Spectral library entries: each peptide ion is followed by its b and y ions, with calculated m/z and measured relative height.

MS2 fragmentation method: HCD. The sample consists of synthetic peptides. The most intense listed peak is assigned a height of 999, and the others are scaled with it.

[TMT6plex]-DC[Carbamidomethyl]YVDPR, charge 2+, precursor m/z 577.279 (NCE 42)
175.12 350 y_1
272.17 999 y_2
345.20 90 b_1
505.23 80 b_2
668.29 60 b_3
767.36 30 b_4
882.39 90 b_5

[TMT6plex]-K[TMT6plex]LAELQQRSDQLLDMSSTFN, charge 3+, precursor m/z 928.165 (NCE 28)
133.06 389 y_1
280.13 999 y_2
350.76 55 b_2++
381.18 194 y_3
450.80 83 b_4++
468.21 139 y_4
507.34 55 b_5++
555.24 139 y_5
571.37 194 b_6++
686.28 83 y_6
713.45 55 b_8++
814.48 583 b_10++
935.05 444 b_12++
991.59 638 b_13++
1049.11 916 b_14++
1114.63 333 b_15++
1158.14 333 b_16++
1201.66 250 b_17++
1252.18 305 b_18++

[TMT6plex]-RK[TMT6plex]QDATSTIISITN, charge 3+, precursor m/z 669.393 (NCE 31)
133.06 389 y_1
234.11 666 y_2
347.19 22 y_3
434.22 11 y_4
493.81 222 b_4++
579.85 11 b_6++
623.37 22 b_7++
660.39 89 y_6
673.89 400 b_8++
730.44 888 b_9++
786.98 677 b_10++
830.49 999 b_11++
887.04 178 b_12++
937.56 111 b_13++

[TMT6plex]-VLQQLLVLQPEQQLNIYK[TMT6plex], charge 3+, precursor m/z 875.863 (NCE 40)
329.24 629 b_1
376.28 999 y_1
442.32 709 b_2
539.34 549 y_2
570.38 370 b_3
652.42 160 y_3
698.44 919 b_4
766.47 330 y_4
811.52 809 b_5
879.55 180 y_5
924.61 659 b_6
1007.61 80 y_6
1023.68 430 b_7
1028.60 40 y_15++
1135.67 70 y_7
1136.76 140 b_8
1264.82 50 b_9
1361.76 150 y_9

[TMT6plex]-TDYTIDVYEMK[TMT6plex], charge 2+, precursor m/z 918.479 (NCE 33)
331.22 230 b_1
376.28 450 y_1
446.24 999 b_2
507.32 490 y_2
609.31 250 b_3
636.36 270 y_3
710.36 310 b_4
799.42 370 y_4
823.44 210 b_5
898.49 509 y_5
938.47 839 b_6
1013.52 290 y_6
1037.54 260 b_7
1126.60 120 y_7
1200.60 140 b_8
1227.65 140 y_8
1329.64 190 b_9
1390.71 200 y_9
1460.68 60 b_10
1505.74 70 y_10

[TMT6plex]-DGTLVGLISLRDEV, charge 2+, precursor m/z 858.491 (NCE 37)
345.20 809 b_1
402.22 240 b_2
503.27 699 b_3
518.26 100 y_4
616.35 999 b_4
631.34 100 y_5
677.92 60 b_11++
715.42 879 b_5
718.37 290 y_6
735.43 100 b_12++
772.44 829 b_6
799.95 60 b_13++
831.46 230 y_7
885.52 819 b_7
944.54 110 y_8
998.61 390 b_8
1001.56 729 y_9
1085.64 140 b_9
1100.63 300 y_10
1198.72 30 b_10
1213.72 160 y_11
1314.76 130 y_12
1371.78 380 y_13

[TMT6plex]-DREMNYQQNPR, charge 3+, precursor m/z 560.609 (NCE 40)
175.12 999 y_1
251.15 102 b_2++
272.17 193 y_2
315.67 68 b_3++
345.20 227 b_1
386.21 91 y_3
438.22 125 b_5++
460.22 307 y_7++
514.27 227 y_4
519.75 102 b_6++
583.78 193 b_7++
642.33 170 y_5
647.81 204 b_8++
668.31 91 y_10++
704.83 272 b_9++
805.40 114 y_6

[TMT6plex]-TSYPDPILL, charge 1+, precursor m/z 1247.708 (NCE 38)
245.19 50 y_2
331.22 430 b_1
418.25 999 b_2
455.32 60 y_4
581.31 699 b_3
667.40 10 y_6
678.37 40 b_4
793.39 899 b_5
890.45 50 b_6
1003.53 60 b_7
1116.61 20 b_8

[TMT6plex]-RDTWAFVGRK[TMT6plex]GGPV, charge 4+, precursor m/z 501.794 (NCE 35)
118.09 50 y_1
193.64 70 b_1++
215.14 320 y_2
251.15 719 b_2++
272.16 30 y_3
301.68 120 b_3++
386.27 20 b_1
394.72 90 b_4++
430.23 240 b_5++
440.25 30 b_9+++
450.28 310 y_7++
468.28 30 y_11+++
499.82 430 y_8++
503.77 440 b_6++
553.30 140 b_7++
559.33 110 b_10+++
573.35 889 y_9++
581.81 50 b_8++
597.35 30 b_12+++
602.35 90 b_3
608.87 999 y_10++
686.44 50 y_5
701.91 230 y_11++
752.44 330 y_12++
809.95 50 y_13++
859.46 40 b_5
1006.53 30 b_6

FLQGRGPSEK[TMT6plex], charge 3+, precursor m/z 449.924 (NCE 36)
261.16 40 b_2
345.21 30 y_4++
373.72 20 y_5++
376.28 140 y_1
451.77 20 y_6++
480.28 330 y_7++
505.32 50 y_2
544.31 999 y_8++
592.35 70 y_3
600.85 330 y_9++
689.40 60 y_4
746.42 120 y_5
843.45 10 b_8